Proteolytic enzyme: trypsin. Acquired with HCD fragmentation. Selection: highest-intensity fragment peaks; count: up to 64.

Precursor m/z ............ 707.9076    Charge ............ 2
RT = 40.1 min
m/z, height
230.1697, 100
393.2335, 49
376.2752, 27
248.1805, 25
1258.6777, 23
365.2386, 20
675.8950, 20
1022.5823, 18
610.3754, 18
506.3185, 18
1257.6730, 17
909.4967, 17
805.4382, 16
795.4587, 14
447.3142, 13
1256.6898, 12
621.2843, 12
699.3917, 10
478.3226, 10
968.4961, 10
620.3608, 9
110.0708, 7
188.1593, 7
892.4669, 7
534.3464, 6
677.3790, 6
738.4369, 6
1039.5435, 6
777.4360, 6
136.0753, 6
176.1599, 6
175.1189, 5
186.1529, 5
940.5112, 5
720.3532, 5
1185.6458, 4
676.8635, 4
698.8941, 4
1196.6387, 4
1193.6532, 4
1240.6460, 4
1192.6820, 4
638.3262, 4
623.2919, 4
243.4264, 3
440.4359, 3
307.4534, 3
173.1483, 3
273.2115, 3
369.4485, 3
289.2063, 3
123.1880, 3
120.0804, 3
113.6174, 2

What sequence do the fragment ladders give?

Precursor neutral mass is 1413.801 Da (m/z 707.9076, charge state 2+).

Reading the y ions from the C-terminus, with water plus a proton (19.018) as the start:
y1 376.2752: +357.2574 = K(+229.16)
y2 447.3142: +71.0390 = A
y3 610.3754: +163.0612 = Y
y4 738.4369: +128.0615 = Q
y5 795.4587: +57.0218 = G
y6 909.4967: +114.0380 = N
y7 1022.5823: +113.0856 = L/I
From: last y ion; to: whole peptide (MH+); difference: 392.23 = Y with the terminal +229.16

The b series goes from the N-terminus, and its starting value is a proton (1.007):
b1 393.2335: +392.2262 = Y with the terminal +229.16
b2 506.3185: +113.0850 = L/I
b3 620.3608: +114.0423 = N
b4 677.3790: +57.0182 = G
b5 805.4382: +128.0592 = Q
b6 968.4961: +163.0579 = Y
b7 1039.5435: +71.0474 = A
End of the b ladder to MH+ - H2O: 357.25 = K(+229.16)

Spectrum assigned to (+229.16)-YINGQYAK(+229.16) (calc. 1413.802 Da). Telling L from I takes more than these masses.

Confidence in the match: 99%
Matched peaks:
Imm-Y: 136.0753
tag ion: 230.1697
a1: 365.2386
y1: 376.2752
b1: 393.2335
y2: 447.3142
a2: 478.3226
b2: 506.3185
y3: 610.3754
b3: 620.3608
b4: 677.3790
precursor-H2O^2+: 698.8941
precursor-NH3^2+: 699.3917
y4: 738.4369
y5: 795.4587
b5: 805.4382
y6-NH3: 892.4669
y6: 909.4967
a6: 940.5112
b6: 968.4961
y7: 1022.5823
b7: 1039.5435